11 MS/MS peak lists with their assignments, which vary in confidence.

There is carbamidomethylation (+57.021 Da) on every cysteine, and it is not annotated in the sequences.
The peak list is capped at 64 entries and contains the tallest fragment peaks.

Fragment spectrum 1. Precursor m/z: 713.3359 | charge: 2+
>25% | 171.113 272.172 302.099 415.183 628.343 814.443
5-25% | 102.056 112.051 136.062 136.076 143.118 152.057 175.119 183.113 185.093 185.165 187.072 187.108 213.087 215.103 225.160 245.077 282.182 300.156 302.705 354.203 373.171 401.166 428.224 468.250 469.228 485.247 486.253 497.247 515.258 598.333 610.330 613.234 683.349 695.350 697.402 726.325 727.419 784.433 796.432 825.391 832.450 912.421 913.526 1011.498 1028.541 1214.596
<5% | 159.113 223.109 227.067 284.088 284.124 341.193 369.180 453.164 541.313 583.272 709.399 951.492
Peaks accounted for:
102.056	immonium E
143.118	a2+
159.113	int(VS-CO)
171.113	b2+
175.119	y1+
187.072	int(GE)
187.108	int(VS)
215.103	int(DV)
227.067	int(ED-H2O)
245.077	int(ED)
272.172	y2+
284.088	int(GED-H2O)
300.156	b3+
302.099	int(GED)
341.193	y3-H3PO4+
401.166	int(GEDV)
415.183	b4+
428.224	y4-H3PO4+
497.247	y9-H2O++
515.258	y5-H3PO4+
583.272	b6-H2O+
613.234	y5+
628.343	y6-H3PO4+
726.325	y6+
814.443	y8-H3PO4+
825.391	y7+
912.421	y8+
1011.498	y9+
1028.541	y10-H3PO4+
1214.596	y12-H3PO4+
Possible peptides: {"IGEDVSVISSS[Phospho]PR": "98%"}

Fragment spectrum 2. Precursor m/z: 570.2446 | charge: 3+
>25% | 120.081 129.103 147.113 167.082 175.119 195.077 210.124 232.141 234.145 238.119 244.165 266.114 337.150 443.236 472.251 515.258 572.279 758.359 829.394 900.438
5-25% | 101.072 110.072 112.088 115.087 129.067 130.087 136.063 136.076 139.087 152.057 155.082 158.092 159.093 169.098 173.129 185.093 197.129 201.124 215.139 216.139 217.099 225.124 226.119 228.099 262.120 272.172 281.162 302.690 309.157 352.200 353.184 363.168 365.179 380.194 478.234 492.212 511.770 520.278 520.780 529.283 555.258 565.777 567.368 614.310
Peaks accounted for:
112.088	immonium R-NH3
158.092	y1-NH3+
173.129	a2+
175.119	y1+
201.124	b2+
232.141	y2+
443.236	y4+
515.258	y10-H3PO4++
565.777	y11-H3PO4++
Possible peptides: {"TVS[Phospho]ITST[Phospho]TTVDPNGR": "20%", "TVS[Phospho]ITSTTT[Phospho]VDPNGR": "15%", "TVS[Phospho]ITSTT[Phospho]TVDPNGR": "15%", "TVS[Phospho]ITS[Phospho]TTTVDPNGR": "15%"}

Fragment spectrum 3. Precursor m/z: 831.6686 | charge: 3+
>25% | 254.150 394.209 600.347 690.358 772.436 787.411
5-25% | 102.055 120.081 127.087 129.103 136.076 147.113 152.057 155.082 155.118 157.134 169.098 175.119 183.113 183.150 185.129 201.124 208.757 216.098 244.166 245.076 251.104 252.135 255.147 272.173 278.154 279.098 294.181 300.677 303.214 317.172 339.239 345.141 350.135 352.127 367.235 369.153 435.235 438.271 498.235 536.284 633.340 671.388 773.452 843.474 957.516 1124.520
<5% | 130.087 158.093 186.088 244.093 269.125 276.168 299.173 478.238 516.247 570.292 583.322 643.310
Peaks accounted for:
102.055	immonium E
136.076	immonium Y
158.093	y1-NH3+
175.119	y1+
244.093	int(DAG)
251.104	a2+
252.135	int(PGP)
254.150	int(VPG)
255.147	y2-NH3+
272.173	y2+
279.098	b2+
317.172	y5++
350.135	b3+
394.209	y7++
435.235	y3+
516.247	int(PGPTY)
536.284	y4+
633.340	y5+
643.310	b6-H3PO4+
690.358	y6+
787.411	y7+
Possible peptides: {"YDAPLT[Phospho]PS[Phospho]DAGDDEVPGPTYPR": "90%"}

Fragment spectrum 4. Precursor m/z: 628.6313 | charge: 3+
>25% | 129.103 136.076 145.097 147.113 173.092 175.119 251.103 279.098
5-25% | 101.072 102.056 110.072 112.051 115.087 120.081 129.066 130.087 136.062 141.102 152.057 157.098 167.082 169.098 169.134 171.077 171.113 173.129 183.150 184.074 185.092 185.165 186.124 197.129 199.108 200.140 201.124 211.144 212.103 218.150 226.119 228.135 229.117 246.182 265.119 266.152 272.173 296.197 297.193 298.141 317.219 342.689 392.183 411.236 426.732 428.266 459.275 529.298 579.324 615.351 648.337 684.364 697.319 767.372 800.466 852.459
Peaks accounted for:
102.056	immonium E
129.103	y1-H2O+
130.087	y1-NH3+
136.076	immonium Y
147.113	y1+
200.140	y2-H2O+
201.124	y2-NH3+
218.150	y2+
251.103	a2+
279.098	b2+
317.219	y3+
392.183	b3+
529.298	y5+
648.337	y12-H3PO4++
697.319	y12++
Possible peptides: {"DYLVPSVEERS[Phospho]PDVAK": "75%", "DYLVPS[Phospho]VEERSPDVAK": "15%"}

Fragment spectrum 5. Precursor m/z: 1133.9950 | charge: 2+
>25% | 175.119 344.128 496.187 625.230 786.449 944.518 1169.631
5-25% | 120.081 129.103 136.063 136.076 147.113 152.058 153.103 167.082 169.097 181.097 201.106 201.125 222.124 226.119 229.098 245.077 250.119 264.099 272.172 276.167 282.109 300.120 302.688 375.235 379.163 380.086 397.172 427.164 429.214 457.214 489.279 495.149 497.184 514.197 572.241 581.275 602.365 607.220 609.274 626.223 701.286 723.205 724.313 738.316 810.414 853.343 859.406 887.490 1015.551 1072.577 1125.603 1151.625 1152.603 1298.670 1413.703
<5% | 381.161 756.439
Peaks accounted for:
175.119	y1+
201.125	int(SL)
226.119	int(PGA)
245.077	int(DE)
276.167	y2+
300.120	b3-H3PO4+
344.128	int(PMD)
375.235	y3+
380.086	b3-H2O+
397.172	b4-H3PO4+
457.214	int(PMDI)
489.279	y4+
495.149	b4+
572.241	int(PMDID)
602.365	y5+
701.286	int(PMDIDE)
723.205	b6-H2O+
786.449	y7+
887.490	y8+
944.518	y9+
1015.551	y10+
1072.577	y11+
1151.625	y12-H2O+
1152.603	y12-NH3+
1169.631	y12+
1298.670	y13+
1413.703	y14+
Possible peptides: {"[Acetyl]-SST[Phospho]PMDIDEPGAGTPSLNVTR": "75%", "[Acetyl]-SS[Phospho]TPMDIDEPGAGTPSLNVTR": "15%", "[Acetyl]-S[Phospho]STPMDIDEPGAGTPSLNVTR": "5%"}

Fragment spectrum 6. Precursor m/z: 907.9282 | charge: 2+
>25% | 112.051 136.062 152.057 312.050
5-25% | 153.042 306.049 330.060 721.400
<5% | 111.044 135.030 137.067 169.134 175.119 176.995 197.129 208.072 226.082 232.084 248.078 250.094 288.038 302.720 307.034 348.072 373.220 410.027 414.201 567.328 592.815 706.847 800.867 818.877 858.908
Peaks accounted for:
169.134	a2+
175.119	y1+
197.129	b2+
373.220	y3+
567.328	y5+
721.400	y7+
800.867	y15-H2O++
Possible peptides: {"VPSTQSQNAT[Phospho]PGPPPTR": "75%", "VPSTQS[Phospho]QNATPGPPPTR": "10%"}

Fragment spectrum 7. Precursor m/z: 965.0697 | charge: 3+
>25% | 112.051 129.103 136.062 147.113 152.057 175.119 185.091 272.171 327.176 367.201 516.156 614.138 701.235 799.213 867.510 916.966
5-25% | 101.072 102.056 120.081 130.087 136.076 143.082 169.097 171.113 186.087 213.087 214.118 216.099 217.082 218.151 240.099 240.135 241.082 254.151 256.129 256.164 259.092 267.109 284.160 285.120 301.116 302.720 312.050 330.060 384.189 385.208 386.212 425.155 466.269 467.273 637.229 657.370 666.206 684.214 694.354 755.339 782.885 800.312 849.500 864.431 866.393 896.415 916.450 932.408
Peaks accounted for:
101.072	immonium Q
102.056	immonium E
129.103	y1-H2O+
130.087	y1-NH3+
136.076	immonium Y
147.113	y1+
218.151	y2+
327.176	b3-H3PO4+
425.155	b3+
637.229	b5+
694.354	y6+
932.408	p-H3PO4+++
Possible peptides: {"TRS[Phospho]PDYQQQYESTRS[Phospho]PDYQNAAK": "25%", "TRS[Phospho]PDYQQQY[Phospho]ESTRSPDYQNAAK": "20%", "TRS[Phospho]PDYQQQYES[Phospho]TRSPDYQNAAK": "15%", "T[Phospho]RSPDYQQQYESTRS[Phospho]PDYQNAAK": "5%"}

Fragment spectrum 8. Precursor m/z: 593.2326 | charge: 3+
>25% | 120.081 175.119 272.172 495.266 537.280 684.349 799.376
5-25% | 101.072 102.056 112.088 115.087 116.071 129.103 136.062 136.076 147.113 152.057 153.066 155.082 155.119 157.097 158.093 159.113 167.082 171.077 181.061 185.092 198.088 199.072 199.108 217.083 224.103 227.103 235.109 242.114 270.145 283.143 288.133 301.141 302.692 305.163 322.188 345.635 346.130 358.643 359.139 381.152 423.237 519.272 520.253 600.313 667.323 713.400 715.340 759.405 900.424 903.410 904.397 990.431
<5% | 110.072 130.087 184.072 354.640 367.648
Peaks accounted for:
101.072	a1+
112.088	immonium R-NH3
120.081	immonium F
158.093	y1-NH3+
175.119	y1+
198.088	b2-H2O+
199.072	b2-NH3+
217.083	int(TD)
305.163	y2-NH3+
322.188	y2+
423.237	y3+
519.272	y4-H2O+
520.253	y4-NH3+
537.280	y4+
667.323	y5-NH3+
684.349	y5+
799.376	y6+
900.424	y7+
Possible peptides: {"QSS[Phospho]NTS[Phospho]LTDFNTFR": "35%", "QSSNT[Phospho]S[Phospho]LTDFNTFR": "25%", "QSS[Phospho]NT[Phospho]SLTDFNTFR": "15%", "QS[Phospho]SNTS[Phospho]LTDFNTFR": "10%"}

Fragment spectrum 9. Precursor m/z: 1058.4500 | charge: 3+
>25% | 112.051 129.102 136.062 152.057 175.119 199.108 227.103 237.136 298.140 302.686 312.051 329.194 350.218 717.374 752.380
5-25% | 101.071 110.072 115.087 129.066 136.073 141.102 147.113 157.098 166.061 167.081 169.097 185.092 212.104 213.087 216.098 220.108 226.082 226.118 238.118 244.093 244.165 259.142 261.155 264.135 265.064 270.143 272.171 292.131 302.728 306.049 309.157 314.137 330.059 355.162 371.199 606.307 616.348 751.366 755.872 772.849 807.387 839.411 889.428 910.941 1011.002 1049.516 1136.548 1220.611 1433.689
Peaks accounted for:
101.071	immonium Q
110.072	immonium H
129.102	y1-H2O+
147.113	y1+
237.136	b2+
261.155	y2+
350.218	b3+
616.348	y6+
1049.516	y11+
1136.548	y12+
1433.689	y15+
Possible peptides: {"VHLVGDS[Phospho]NSNSGSAS[Phospho]PAPEASSSSATGGIQNK": "25%", "VHLVGDSNS[Phospho]NSGSAS[Phospho]PAPEASSSSATGGIQNK": "20%", "VHLVGDSNSNS[Phospho]GSAS[Phospho]PAPEASSSSATGGIQNK": "15%", "VHLVGDSNSNSGS[Phospho]AS[Phospho]PAPEASSSSATGGIQNK": "10%"}

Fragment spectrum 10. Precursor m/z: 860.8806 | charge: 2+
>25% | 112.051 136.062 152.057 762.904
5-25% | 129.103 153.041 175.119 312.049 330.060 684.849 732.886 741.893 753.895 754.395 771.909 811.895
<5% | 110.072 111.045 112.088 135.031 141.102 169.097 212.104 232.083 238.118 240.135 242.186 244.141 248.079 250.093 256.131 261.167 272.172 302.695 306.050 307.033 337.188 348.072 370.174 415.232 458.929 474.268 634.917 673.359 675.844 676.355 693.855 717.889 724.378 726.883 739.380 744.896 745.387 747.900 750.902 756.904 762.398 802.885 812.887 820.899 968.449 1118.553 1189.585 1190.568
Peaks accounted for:
112.088	immonium R-NH3
175.119	y1+
244.141	b2+
415.232	y8++
673.359	y7+
811.895	p-H3PO4++
Possible peptides: {"RSS[Phospho]SVAGS[Phospho]RPGLSGSR": "30%", "RSSS[Phospho]VAGS[Phospho]RPGLSGSR": "25%", "RSS[Phospho]S[Phospho]VAGSRPGLSGSR": "10%", "RS[Phospho]SSVAGS[Phospho]RPGLSGSR": "5%"}

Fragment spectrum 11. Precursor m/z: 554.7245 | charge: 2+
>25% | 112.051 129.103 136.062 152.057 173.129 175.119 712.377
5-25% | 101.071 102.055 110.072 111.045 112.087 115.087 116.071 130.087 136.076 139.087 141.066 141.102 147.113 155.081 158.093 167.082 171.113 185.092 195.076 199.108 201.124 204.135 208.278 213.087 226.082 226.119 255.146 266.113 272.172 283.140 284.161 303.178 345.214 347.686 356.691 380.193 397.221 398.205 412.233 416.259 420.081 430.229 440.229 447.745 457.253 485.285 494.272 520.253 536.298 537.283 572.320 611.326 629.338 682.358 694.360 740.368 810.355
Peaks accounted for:
101.071	immonium Q
112.087	immonium R-NH3
158.093	y1-NH3+
173.129	a2+
175.119	y1+
201.124	b2+
284.161	b3-H3PO4+
303.178	y2+
416.259	y3+
485.285	y4-H3PO4+
572.320	y5-H3PO4+
629.338	y6-H3PO4+
810.355	y7-H3PO4+
Possible peptides: {"SLT[Phospho]GSS[Phospho]LQR": "80%", "SLT[Phospho]GS[Phospho]SLQR": "15%"}

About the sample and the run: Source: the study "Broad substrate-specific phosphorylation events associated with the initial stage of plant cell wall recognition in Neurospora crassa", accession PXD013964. The sample was obtained from Neurospora crassa. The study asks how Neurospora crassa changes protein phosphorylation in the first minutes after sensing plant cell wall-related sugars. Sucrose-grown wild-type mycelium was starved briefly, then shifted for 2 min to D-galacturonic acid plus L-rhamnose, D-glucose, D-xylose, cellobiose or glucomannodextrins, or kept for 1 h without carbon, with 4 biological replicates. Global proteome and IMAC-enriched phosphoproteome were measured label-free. Protease for the digest: trypsin. Instrument: Q Exactive.